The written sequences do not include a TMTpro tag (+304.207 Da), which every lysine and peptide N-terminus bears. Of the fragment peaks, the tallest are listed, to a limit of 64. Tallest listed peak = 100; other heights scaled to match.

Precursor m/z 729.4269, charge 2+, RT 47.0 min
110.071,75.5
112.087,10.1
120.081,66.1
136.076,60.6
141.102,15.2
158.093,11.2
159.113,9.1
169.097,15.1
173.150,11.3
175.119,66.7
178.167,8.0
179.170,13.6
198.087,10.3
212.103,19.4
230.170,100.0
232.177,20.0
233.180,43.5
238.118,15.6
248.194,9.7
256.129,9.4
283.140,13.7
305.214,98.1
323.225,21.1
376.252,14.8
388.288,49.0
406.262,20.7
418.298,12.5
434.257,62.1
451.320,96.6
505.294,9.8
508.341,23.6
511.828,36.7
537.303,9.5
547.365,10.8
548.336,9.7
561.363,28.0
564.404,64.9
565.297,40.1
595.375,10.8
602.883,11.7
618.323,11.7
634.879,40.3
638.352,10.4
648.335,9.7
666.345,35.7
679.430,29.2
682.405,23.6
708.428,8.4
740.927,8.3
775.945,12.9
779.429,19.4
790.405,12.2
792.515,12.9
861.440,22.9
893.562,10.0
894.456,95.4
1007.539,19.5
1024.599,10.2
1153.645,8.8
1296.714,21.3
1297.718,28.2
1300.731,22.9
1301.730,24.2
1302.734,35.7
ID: EMTLDLK (confidence 0.99)
Elemental formula: C52[13C]14H114N10[15N]4O19S
Theoretical neutral mass: 1456.8456 Da
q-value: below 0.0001
Species: Homo sapiens
Observed mass: 1456.839 Da
Order taken from the database: none
Fragment annotation: 305.214 = intact tag, 406.262 = a1, 434.257 = b1, 451.320 = y1, 537.303 = a2, 564.404 = y2, 565.297 = b2, 638.352 = a3, 648.335 = b3-18, 666.345 = b3, 679.430 = y3, 779.429 = b4, 792.515 = y4, 893.562 = y5, 894.456 = b5, 1007.539 = b6, 1024.599 = y6

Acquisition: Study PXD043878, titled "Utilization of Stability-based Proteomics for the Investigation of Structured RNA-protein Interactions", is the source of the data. The sample material stems from Homo sapiens. Recorded for this sample: strain: LNCaP; material: nuclear lysate. The proteins were cleaved with trypsin. Instrument and fragmentation method: Orbitrap Exploris 480, HCD.